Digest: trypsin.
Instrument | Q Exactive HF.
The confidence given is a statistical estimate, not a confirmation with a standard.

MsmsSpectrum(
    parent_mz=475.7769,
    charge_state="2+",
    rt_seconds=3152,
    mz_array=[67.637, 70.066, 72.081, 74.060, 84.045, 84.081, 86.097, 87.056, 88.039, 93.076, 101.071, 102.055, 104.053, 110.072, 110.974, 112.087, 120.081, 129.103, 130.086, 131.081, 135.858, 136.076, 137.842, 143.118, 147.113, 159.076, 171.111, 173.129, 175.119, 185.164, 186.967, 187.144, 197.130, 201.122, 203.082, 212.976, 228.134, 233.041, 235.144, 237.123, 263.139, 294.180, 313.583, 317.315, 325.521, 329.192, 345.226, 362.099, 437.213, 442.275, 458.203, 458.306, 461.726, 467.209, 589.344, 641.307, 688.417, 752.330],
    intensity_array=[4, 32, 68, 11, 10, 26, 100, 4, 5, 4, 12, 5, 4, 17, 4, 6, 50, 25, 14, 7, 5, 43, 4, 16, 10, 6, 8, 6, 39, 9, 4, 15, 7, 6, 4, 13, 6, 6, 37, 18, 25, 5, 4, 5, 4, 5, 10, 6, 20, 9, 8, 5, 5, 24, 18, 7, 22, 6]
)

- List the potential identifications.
  VYVFIGPR - 98%

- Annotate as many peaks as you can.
  * 175.119 = y_1 +R
* 329.192 = y_3 +GP
* 442.275 = y_4 +I
* 589.344 = y_5 +F
* 688.417 = y_6 +V
* 263.139 = b_2 +VY
* 235.144 = a_2
* 143.118 = internal-IG-CO
* 171.111 = internal-IG
* 70.066 = Imm-P
* 72.081 = Imm-V
* 86.097 = Imm-L/I
* 112.087 = Imm-R-NH3
* 120.081 = Imm-F
* 136.076 = Imm-Y